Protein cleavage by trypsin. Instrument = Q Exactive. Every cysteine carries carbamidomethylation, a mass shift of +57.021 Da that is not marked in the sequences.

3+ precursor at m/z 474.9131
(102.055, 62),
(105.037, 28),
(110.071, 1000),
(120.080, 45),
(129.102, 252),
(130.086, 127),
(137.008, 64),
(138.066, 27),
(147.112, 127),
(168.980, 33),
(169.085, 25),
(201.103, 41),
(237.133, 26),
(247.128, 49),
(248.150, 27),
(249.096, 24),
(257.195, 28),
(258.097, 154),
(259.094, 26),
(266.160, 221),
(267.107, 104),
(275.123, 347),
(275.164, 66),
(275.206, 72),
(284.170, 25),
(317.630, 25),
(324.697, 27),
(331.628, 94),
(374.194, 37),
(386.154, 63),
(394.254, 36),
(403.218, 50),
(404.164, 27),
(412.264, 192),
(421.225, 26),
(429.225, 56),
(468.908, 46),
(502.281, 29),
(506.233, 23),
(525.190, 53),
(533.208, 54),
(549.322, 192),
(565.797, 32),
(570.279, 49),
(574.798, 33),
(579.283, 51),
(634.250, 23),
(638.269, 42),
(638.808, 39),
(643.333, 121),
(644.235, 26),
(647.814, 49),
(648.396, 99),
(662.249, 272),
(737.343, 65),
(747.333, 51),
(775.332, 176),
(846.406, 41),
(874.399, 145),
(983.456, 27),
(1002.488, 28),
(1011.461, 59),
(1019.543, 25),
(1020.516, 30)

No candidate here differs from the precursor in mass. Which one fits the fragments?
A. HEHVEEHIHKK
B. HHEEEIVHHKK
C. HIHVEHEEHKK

B, which is HHEEEIVHHKK. The b and y ions that match come to 10 for A, 21 for B and 7 for C.

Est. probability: 99%
Peaks accounted for:
- imm. H, 110.07
- b2, 275.12
- b5, 662.25
- y1-18, 129.10
- int HK, 266.16
- y4, 549.32
- y3, 412.26
- b6, 775.33
- b7, 874.40
- y1, 147.11
- y1-17, 130.09
- y10(2+), 643.33
- b4(2+), 267.11
- y5, 648.40
- b5(2+), 331.63
- y2, 275.21
- y4(2+), 275.16
- b3-18, 386.15
- imm. E, 102.06
- b8, 1011.46
- y10(3+), 429.23
- b4, 533.21
- int HEEE, 525.19
- a6, 747.33
- int HHK, 403.22
- a2, 247.13
- prec-18(3+), 468.91
- a7, 846.41
- b10(2+), 638.81
- int VHH, 374.19
- y3-18, 394.25
- y9(2+), 574.80
- y9-18(2+), 565.80
- y2-18, 257.20
- b2(2+), 138.07
- b3, 404.16
- y5(2+), 324.70
- int VH, 237.13
- b5-18, 644.24
- b8(2+), 506.23
- a5, 634.25